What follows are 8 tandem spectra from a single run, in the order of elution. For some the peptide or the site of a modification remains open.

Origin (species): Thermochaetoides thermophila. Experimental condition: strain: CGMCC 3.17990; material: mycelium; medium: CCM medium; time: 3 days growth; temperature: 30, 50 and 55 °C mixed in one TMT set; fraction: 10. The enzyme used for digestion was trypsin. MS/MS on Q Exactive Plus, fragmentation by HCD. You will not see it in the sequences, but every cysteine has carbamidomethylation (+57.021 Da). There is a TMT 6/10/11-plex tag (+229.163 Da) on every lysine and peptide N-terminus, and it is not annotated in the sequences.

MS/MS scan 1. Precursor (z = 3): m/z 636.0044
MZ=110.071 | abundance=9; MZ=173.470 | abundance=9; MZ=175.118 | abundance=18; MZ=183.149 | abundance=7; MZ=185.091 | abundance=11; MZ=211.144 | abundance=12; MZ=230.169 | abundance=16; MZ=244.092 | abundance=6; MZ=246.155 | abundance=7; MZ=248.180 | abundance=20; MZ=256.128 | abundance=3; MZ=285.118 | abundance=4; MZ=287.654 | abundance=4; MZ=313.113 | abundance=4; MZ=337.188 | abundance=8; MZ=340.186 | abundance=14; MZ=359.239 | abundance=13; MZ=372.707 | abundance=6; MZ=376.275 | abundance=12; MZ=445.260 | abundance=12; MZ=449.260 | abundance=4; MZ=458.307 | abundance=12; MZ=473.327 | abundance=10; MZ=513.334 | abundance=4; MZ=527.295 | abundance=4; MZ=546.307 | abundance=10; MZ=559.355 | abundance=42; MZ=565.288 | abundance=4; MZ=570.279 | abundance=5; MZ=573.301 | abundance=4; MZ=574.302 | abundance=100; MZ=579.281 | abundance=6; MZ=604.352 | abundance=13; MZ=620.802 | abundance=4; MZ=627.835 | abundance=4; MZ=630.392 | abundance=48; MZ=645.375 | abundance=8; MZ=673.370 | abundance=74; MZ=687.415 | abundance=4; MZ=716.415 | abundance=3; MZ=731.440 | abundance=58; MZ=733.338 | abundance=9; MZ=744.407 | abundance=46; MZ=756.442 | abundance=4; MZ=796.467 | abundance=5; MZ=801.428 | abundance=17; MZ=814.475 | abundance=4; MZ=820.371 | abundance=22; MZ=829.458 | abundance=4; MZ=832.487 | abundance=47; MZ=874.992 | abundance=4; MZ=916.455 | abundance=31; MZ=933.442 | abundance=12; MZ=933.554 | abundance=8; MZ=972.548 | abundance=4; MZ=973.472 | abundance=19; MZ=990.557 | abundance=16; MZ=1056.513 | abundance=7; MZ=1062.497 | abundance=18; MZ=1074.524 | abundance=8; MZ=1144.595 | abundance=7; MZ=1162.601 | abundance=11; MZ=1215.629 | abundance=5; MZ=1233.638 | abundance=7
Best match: TNEVAGDGTTTATVLAR (prob. 0.99)
Matched intensity: 71%
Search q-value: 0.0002
Protein match: Mitochondrial heat shock protein 60-like protein (CTHT_0006080, G0RYB3)
Species: Chaetomium thermophilum
Measured neutral mass: 1904.991 Da
Peak annotations:
- y1+, 175.118
- intact tag, 230.169
- internal NE, 244.092
- y2+, 246.155
- y3+, 359.239
- b2+, 445.260
- y4+, 458.307
- a3+, 546.307
- y5+, 559.355
- b3+, 574.302
- y6+, 630.392
- a4+, 645.375
- b4+, 673.370
- a5+, 716.415
- y7+, 731.440
- b5+, 744.407
- b6+, 801.428
- y8-H2O+, 814.475
- y8+, 832.487
- b7+, 916.455
- y10-H2O+, 972.548
- b8+, 973.472
- y10+, 990.557
- b9-H2O+, 1056.513
- b9+, 1074.524
- y12-H2O+, 1144.595
- y12+, 1162.601
- y13-H2O+, 1215.629
- y13+, 1233.638

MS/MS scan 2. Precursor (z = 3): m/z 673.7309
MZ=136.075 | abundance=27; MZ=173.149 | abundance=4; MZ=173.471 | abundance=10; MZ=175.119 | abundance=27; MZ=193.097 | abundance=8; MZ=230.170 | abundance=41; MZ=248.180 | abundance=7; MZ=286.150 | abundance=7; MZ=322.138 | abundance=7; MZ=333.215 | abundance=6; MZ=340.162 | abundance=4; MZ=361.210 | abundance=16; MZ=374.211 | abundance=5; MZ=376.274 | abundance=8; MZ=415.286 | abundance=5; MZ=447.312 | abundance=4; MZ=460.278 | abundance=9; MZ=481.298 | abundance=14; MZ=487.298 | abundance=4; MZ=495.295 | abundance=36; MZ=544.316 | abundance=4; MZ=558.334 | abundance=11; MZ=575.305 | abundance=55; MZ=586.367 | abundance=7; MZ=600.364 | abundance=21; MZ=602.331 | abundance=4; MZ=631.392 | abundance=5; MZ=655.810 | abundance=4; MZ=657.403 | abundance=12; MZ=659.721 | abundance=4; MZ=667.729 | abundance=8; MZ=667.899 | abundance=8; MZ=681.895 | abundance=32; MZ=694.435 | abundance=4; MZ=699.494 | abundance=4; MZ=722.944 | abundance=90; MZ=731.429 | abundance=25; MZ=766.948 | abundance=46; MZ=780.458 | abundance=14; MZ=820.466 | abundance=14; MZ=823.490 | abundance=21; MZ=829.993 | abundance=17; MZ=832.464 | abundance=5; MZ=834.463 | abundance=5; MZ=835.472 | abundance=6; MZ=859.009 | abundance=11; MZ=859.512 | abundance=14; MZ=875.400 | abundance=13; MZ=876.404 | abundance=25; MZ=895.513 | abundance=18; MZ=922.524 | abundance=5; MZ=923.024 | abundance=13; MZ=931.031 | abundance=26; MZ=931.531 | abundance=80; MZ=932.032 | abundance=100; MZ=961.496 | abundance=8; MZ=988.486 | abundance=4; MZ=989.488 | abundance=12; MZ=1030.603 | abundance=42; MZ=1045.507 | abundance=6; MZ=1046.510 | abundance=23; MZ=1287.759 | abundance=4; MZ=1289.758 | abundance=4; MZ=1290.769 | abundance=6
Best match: MVDGKPLYVALAQR (prob. 0.99)
Matched intensity: 57%
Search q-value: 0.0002
Protein match: Polyadenylate-binding protein (CTHT_0042990, G0SAP2)
Species: Chaetomium thermophilum
Measured neutral mass: 2018.171 Da
Peak annotations:
- imm. Y, 136.075
- y1+, 175.119
- intact tag, 230.170
- y2-NH3+, 286.150
- a1+, 333.215
- b1+, 361.210
- y3+, 374.211
- internal GK, 415.286
- b2+, 460.278
- y4+, 487.298
- b5++, 495.295
- internal PLYVA, 544.316
- y5+, 558.334
- b3+, 575.305
- b7++, 600.364
- y6+, 657.403
- p-H2O+++, 667.729
- b8++, 681.895
- y10++, 694.435
- y11++, 722.944
- b9++, 731.429
- b10++, 766.948
- y12++, 780.458
- y7+, 820.466
- b11++, 823.490
- y13++, 829.993
- b12++, 859.009
- b12++ 13C, 859.512
- y9+, 1030.603

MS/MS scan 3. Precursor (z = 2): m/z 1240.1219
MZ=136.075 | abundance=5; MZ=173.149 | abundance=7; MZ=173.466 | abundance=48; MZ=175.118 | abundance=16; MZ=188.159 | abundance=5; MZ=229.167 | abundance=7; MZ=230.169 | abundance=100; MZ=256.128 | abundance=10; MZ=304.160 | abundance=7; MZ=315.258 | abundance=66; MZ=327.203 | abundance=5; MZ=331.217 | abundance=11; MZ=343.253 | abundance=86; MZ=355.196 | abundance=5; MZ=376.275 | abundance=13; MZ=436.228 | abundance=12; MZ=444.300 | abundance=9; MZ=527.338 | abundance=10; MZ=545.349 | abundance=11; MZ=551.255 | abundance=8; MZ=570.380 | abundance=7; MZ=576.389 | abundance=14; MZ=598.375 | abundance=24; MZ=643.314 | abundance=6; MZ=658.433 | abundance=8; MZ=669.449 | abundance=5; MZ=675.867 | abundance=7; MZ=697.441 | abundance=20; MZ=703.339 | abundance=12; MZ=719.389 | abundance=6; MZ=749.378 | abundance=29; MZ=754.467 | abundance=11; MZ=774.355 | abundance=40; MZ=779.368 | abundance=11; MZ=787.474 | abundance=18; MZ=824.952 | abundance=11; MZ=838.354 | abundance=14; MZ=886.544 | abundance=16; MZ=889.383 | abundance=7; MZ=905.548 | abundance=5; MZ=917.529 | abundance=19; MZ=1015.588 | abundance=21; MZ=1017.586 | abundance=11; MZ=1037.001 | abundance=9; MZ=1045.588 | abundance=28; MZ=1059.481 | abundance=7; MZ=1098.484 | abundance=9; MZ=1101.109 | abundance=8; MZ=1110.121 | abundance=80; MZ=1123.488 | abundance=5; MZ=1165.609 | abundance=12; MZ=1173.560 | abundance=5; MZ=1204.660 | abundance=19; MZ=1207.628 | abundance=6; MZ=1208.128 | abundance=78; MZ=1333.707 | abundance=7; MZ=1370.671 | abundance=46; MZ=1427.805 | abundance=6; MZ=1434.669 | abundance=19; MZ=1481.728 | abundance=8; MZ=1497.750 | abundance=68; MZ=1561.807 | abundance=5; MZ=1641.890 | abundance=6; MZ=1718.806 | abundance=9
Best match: IPSAVGYQPTLAVDMGAM(+15.99)QER (prob. 0.50); or IPSAVGYQPTLAVDM(+15.99)GAMQER (prob. 0.45)
The site of the modification is ambiguous.
Protein match: ATP synthase subunit beta (CTHT_0006240, G0RYC9)
Species: Chaetomium thermophilum
Measured neutral mass: 2478.229 Da
Peak annotations (first sequence):
- imm. Y, 136.075
- y1+, 175.118
- intact tag, 230.169
- internal PSA, 256.128
- y2+, 304.160
- a1+, 315.258
- b1+, 343.253
- internal PSAV, 355.196
- b3+, 527.338
- a4+, 570.380
- b4+, 598.375
- y6-CH4SO+, 643.314
- a5+, 669.449
- b5+, 697.441
- b6+, 754.467
- y7-CH4SO+, 774.355
- y7+, 838.354
- y8-CH4SO+, 889.383
- b7+, 917.529
- a8+, 1017.586
- b8+, 1045.588
- y10-CH4SO+, 1059.481
- y10+, 1123.488
- p-CH4SO++, 1208.128
- y13-CH4SO+, 1370.671
- b12+, 1427.805
- y13+, 1434.669
- b14+, 1641.890
- y16-CH4SO+, 1718.806

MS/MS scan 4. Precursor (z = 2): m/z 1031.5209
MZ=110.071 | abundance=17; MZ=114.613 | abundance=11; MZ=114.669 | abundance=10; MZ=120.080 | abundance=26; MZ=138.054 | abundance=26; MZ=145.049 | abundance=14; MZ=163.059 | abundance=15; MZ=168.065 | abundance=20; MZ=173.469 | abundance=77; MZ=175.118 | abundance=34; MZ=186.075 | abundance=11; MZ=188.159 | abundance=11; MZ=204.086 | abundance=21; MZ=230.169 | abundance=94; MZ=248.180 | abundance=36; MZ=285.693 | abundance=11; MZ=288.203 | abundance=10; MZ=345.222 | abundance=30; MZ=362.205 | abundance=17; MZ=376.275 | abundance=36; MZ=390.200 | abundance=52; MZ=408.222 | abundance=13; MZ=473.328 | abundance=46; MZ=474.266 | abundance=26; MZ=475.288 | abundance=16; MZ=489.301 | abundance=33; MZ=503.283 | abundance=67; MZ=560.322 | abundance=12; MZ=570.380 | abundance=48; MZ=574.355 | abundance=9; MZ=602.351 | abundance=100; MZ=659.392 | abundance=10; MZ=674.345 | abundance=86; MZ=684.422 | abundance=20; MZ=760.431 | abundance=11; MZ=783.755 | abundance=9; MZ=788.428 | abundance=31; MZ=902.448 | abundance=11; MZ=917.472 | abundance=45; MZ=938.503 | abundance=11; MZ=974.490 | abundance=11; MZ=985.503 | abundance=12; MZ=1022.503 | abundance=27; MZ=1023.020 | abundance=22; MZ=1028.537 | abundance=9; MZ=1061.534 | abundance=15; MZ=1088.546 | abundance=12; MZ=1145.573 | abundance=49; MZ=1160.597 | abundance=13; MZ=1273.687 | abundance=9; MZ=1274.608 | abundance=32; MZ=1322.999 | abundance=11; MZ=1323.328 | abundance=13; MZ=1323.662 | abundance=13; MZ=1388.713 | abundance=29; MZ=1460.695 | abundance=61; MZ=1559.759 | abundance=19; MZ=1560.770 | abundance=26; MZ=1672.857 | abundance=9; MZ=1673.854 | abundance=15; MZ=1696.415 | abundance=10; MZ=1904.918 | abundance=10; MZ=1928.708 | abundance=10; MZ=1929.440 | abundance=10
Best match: CLVWEGSVLDAEEGIR (prob. 0.99)
Matched intensity: 61%
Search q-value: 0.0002
Protein match: Citrate synthase (CTHT_0008530, G0S029)
Species: Chaetomium thermophilum
Measured neutral mass: 2061.027 Da
Peak annotations:
- y1+, 175.118
- intact tag, 230.169
- y2+, 288.203
- y3+, 345.222
- a1+, 362.205
- b1+, 390.200
- y4+, 474.266
- a2+, 475.288
- b2+, 503.283
- a3+, 574.355
- b3+, 602.351
- y6+, 674.345
- a4+, 760.431
- b4+, 788.428
- y8+, 902.448
- b5+, 917.472
- b6+, 974.490
- p-H2O++, 1022.503
- p-NH3++, 1023.020
- b7+, 1061.534
- y10+, 1088.546
- y11+, 1145.573
- b8+, 1160.597
- b9+, 1273.687
- y12+, 1274.608
- b10+, 1388.713
- y13+, 1460.695
- y14+, 1559.759
- y14+ 13C, 1560.770
- y15+, 1672.857
- y15+ 13C, 1673.854

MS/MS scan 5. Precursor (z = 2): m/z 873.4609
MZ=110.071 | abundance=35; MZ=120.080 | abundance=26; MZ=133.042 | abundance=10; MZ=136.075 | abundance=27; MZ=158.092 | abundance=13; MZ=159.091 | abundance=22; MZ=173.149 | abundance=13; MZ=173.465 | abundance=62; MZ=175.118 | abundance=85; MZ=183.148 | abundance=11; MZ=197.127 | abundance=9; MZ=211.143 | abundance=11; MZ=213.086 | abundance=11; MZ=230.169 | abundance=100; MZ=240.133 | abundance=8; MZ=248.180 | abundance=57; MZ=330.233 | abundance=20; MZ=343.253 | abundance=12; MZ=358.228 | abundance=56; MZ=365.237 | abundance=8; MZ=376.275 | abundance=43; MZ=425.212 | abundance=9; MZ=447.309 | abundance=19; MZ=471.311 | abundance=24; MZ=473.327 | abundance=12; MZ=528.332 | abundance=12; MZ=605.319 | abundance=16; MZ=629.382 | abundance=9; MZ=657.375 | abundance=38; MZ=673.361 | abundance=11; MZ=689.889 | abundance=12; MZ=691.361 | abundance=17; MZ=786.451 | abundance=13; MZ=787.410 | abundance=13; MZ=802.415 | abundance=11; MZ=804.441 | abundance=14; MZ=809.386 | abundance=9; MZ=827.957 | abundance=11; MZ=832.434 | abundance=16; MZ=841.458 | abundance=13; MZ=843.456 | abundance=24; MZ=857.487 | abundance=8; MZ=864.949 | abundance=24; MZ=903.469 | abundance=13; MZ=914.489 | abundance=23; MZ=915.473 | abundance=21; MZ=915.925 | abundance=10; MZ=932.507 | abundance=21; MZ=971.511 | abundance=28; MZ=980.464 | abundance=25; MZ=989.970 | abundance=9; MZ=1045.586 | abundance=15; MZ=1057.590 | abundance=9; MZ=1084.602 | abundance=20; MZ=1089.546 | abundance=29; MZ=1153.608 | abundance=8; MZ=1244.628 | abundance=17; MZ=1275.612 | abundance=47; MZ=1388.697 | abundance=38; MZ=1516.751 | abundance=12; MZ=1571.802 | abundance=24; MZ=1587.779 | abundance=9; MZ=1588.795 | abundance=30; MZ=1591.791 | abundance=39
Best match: QLGEWAGLCVLDR (prob. 0.99)
Matched intensity: 49%
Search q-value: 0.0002
Protein match: 40S ribosomal protein S12 (CTHT_0070080, G0SHH9)
Species: Chaetomium thermophilum
Measured neutral mass: 1744.907 Da
Peak annotations:
- imm. C(cam), 133.042
- y1-NH3+, 158.092
- imm. W, 159.091
- y1+, 175.118
- intact tag, 230.169
- a1+, 330.233
- b1+, 358.228
- b2+, 471.311
- b3+, 528.332
- a4+, 629.382
- b4+, 657.375
- y7+, 832.434
- b5+, 843.456
- p-NH3++, 864.949
- y8+, 903.469
- b6+, 914.489
- b7+, 971.511
- b8+, 1084.602
- y9+, 1089.546
- b9+, 1244.628
- y11+, 1275.612
- y12+, 1388.697
- b12+, 1571.802

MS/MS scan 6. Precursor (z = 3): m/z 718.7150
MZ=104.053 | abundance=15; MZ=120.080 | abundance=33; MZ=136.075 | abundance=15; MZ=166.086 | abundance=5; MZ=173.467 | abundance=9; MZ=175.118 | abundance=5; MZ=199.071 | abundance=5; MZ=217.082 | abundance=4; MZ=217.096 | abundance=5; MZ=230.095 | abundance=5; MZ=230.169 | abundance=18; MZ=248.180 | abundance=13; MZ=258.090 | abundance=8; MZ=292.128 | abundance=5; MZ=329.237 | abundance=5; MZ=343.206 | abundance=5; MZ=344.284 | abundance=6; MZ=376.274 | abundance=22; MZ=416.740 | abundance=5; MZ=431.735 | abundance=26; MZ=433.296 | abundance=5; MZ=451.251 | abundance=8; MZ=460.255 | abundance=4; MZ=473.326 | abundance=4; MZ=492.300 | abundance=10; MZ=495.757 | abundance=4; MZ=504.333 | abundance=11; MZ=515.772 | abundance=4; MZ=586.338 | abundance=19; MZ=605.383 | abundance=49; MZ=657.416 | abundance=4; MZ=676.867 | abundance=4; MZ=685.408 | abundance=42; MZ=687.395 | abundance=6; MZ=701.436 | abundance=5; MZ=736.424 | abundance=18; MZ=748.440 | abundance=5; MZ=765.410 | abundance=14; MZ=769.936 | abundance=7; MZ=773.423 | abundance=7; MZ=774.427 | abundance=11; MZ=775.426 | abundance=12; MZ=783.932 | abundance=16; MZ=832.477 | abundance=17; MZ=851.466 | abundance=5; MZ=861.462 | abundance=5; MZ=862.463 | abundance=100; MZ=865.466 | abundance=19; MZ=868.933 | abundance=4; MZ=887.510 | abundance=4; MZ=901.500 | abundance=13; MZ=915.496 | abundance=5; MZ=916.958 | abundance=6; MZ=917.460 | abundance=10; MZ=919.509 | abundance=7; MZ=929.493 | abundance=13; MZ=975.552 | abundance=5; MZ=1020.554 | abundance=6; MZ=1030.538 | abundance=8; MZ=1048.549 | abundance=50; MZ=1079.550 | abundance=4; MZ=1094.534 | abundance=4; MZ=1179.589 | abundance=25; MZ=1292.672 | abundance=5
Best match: ELNVFSEMLPCTQK (prob. 0.99)
Matched intensity: 64%
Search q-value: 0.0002
Protein match: GMP synthase [glutamine-hydrolyzing] (CTHT_0036600, G0S7K1)
Species: Chaetomium thermophilum
Measured neutral mass: 2153.123 Da
Peak annotations:
- imm. M, 104.053
- imm. F, 120.080
- internal SE-H2O, 199.071
- internal SE, 217.082
- internal PC-CO, 230.095
- intact tag, 230.169
- internal PC, 258.090
- y1+, 376.274
- y5++, 431.735
- y2+, 504.333
- b3+, 586.338
- y3+, 605.383
- a4+, 657.416
- b4+, 685.408
- y4+, 765.410
- b5+, 832.477
- y5+, 862.463
- b6-H2O+, 901.500
- b6+, 919.509
- y6+, 975.552
- a7+, 1020.554
- b7-H2O+, 1030.538
- b7+, 1048.549
- b8+, 1179.589
- b9+, 1292.672

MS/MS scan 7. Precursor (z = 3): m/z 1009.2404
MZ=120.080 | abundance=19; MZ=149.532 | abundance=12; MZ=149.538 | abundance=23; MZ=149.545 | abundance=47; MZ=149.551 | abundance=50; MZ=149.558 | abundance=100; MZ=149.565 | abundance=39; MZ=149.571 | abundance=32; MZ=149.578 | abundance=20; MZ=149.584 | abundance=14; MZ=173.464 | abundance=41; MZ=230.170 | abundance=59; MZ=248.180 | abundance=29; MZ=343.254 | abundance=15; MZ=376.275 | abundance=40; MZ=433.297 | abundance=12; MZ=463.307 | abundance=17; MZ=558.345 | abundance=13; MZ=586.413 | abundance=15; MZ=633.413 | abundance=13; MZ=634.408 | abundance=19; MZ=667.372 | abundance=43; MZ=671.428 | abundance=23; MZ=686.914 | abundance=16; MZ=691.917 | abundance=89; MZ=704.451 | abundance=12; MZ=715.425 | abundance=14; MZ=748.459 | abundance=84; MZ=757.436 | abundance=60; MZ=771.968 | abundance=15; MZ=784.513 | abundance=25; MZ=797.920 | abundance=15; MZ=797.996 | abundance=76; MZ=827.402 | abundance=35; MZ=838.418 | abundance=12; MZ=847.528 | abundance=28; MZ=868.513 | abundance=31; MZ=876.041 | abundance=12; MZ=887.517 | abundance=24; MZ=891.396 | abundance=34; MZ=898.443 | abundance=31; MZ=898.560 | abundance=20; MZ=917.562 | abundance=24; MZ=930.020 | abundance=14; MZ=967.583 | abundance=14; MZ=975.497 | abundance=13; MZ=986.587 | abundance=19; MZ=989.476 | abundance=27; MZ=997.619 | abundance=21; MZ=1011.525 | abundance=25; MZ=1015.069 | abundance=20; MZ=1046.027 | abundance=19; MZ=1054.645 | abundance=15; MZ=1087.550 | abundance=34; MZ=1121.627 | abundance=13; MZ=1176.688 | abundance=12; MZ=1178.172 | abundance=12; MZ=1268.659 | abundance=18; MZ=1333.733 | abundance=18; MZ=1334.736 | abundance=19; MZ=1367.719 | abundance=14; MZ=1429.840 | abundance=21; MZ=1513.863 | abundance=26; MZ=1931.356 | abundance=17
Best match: IKPELVEDIVVGTVLAPGGGATEM(+15.99)R (prob. 0.90)
Matched intensity: 33%
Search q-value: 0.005
Protein match: acetyl-CoA C-acyltransferase (CTHT_0042470, G0SAJ1)
Species: Chaetomium thermophilum
Measured neutral mass: 3024.699 Da
Peak annotations:
- intact tag, 230.170
- b1+, 343.254
- b7++, 634.408
- b8++, 691.917
- b9++, 748.459
- b10++, 797.996
- y9-CH4SO+, 827.402
- b11++, 847.528
- b12++, 876.041
- y9+, 891.396
- y10-CH4SO+, 898.443
- b13-H2O++, 917.562
- b14-NH3++, 967.583
- y11-CH4SO+, 1011.525
- y14-CH4SO+, 1268.659
- y15-CH4SO+, 1367.719

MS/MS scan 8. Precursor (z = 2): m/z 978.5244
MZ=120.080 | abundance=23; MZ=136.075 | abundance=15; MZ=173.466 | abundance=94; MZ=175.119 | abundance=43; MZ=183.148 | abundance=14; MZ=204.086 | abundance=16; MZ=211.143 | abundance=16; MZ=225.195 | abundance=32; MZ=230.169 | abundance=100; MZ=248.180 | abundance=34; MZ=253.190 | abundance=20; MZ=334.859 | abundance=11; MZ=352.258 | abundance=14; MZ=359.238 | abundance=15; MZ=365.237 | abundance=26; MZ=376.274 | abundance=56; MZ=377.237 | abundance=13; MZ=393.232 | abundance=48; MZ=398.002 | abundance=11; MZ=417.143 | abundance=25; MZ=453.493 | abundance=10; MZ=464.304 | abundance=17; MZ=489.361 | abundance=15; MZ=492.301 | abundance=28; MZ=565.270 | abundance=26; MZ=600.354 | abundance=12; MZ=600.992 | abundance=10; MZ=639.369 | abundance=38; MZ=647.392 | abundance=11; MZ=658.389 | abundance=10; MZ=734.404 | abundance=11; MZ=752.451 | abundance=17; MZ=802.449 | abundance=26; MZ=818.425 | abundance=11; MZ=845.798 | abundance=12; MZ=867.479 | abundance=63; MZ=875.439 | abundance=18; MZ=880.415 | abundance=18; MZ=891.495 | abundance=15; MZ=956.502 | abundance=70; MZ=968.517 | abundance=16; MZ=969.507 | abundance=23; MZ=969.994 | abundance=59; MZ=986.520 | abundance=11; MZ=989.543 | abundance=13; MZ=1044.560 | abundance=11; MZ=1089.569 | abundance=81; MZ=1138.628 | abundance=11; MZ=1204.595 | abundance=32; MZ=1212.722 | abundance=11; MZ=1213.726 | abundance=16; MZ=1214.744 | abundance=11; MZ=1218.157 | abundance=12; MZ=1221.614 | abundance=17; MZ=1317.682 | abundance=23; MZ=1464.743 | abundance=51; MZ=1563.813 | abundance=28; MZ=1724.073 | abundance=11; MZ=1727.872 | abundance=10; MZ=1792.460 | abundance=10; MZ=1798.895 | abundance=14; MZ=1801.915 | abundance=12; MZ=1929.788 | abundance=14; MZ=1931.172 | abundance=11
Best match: YVFLDTLGCGLEALR (prob. 0.99)
Matched intensity: 44%
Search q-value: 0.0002
Protein match: 2-methylcitrate dehydratase-like protein (CTHT_0013170, G0S1D1)
Species: Chaetomium thermophilum
Measured neutral mass: 1955.034 Da
Peak annotations:
- imm. F, 120.080
- imm. Y, 136.075
- y1+, 175.119
- intact tag, 230.169
- y3+, 359.238
- a1+, 365.237
- b1+, 393.232
- a2+, 464.304
- b2+, 492.301
- b3+, 639.369
- y6+, 658.389
- b4+, 752.451
- b5+, 867.479
- y8+, 875.439
- y10+, 1089.569
- b8+, 1138.628
- y11+, 1204.595
- y12+, 1317.682
- y13+, 1464.743
- y14+, 1563.813